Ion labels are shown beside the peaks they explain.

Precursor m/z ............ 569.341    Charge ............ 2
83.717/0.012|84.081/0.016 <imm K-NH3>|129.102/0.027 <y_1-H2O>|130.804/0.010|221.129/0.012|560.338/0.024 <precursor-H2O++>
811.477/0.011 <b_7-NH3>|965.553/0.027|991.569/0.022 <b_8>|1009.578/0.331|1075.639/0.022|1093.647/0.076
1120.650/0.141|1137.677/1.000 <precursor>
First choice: TTSRRILYK
Assignment confidence: about even
Next best: KQIRSSKKY, less likely
More than one peptide fits the precursor and some of the fragments.

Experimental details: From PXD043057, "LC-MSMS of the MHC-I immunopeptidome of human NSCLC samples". Organism: Homo sapiens. Experimental condition: material: lung tumor tissue; clinical group: non-small cell lung carcinoma; extract: MHC class I immunoprecipitation (W6/32), eluted peptides. No protease step here; the peptides were measured undigested. Instrument of acquisition: orbitrap.